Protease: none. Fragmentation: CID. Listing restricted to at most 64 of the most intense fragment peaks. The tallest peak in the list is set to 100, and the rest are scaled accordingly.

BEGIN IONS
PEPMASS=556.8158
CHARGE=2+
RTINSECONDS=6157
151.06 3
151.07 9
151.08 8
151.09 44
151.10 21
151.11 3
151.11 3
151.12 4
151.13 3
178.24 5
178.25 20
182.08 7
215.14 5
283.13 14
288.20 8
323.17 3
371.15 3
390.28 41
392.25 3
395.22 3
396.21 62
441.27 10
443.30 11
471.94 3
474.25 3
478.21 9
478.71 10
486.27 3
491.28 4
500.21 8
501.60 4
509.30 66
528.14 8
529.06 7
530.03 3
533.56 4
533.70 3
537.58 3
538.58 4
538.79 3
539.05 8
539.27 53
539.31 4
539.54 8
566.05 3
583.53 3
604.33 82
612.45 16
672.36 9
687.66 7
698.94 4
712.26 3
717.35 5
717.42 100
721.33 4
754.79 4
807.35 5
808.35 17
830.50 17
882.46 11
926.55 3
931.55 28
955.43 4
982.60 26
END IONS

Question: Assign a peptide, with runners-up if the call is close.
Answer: LVDLYILTY
Reliability: confident, 99%
Alternative assignments: -

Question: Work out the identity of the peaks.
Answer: 182.08 y1, 215.14 internal LT, 283.13 y2, 396.21 y3, 441.27 b4, 491.28 y4-H2O, 509.30 y4, 604.33 b5, 672.36 y5, 717.42 b6, 830.50 b7, 882.46 y7-H2O, 931.55 b8

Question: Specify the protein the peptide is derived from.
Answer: CCR4-NOT transcription complex subunit 10 (CNOT10, Q9H9A5), residues 155 to 163.

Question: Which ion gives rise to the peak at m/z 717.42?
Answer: m/z: 717.42 | Ion: b6 | Description: the first 6 residues (LVDLYI), charge 1+

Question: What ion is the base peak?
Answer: m/z 717.42 = b6; the first 6 residues (LVDLYI), charge 1+.

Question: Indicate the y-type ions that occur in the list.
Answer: y1, y2, y3, y4 and y5.